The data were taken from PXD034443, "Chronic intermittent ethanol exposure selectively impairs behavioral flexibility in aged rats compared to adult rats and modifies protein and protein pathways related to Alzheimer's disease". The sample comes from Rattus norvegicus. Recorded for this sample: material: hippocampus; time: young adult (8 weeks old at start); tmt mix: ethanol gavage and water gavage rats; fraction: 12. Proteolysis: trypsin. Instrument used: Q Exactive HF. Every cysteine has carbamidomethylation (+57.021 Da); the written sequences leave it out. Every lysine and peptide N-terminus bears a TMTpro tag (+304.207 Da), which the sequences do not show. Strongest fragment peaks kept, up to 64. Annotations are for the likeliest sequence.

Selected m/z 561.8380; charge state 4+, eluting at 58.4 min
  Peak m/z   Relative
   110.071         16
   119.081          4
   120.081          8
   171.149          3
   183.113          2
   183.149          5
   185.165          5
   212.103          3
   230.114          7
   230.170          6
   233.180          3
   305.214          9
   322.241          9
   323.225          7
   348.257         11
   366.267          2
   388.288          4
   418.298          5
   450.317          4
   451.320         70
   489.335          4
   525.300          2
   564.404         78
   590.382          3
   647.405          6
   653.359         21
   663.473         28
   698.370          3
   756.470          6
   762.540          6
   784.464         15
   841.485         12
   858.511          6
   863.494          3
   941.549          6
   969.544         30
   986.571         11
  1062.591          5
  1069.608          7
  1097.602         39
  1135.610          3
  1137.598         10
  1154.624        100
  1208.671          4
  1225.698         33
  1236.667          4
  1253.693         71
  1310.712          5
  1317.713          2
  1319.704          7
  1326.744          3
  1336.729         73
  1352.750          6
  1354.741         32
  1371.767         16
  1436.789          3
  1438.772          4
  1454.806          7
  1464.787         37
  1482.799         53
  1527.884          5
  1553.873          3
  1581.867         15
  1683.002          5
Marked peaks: 451.32 = y1, 564.40 = y2, 663.47 = y3, 762.54 = y4, 418.30 = b1, 489.34 = b2, 590.38 = b3, 647.41 = b4, 784.46 = b5, 841.49 = b6, 969.54 = b7, 1097.60 = b8, 1154.62 = b9, 1253.69 = b10, 1354.74 = b11, 1482.80 = b12, 1581.87 = b13, 1137.60 = b9-NH3, 1236.67 = b10-NH3, 1336.73 = b11-H2O, 1464.79 = b12-H2O, 756.47 = a5, 941.55 = a7, 1069.61 = a8, 1225.70 = a10, 1326.74 = a11, 1454.81 = a12, 1553.87 = a13, 212.10 = internal TQ-H2O, 230.11 = internal TQ, 110.07 = Imm-H, 305.21 = intact tag
Leading candidate: IATGHGQQGVTQVVLK
P(correct): 99%
Mods: only the fixed ones
Molecular formula: C87[13C]14H172N24[15N]4O28
Backbone bonds with an ion: 15 of 15
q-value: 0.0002
Protein match: Host cell factor 1 (Hcfc1, D3ZN95)
Protein positions: 821-836
Taxon: Rattus norvegicus
Neutral mass: 2243.323 Da
Stretches of unproven order: none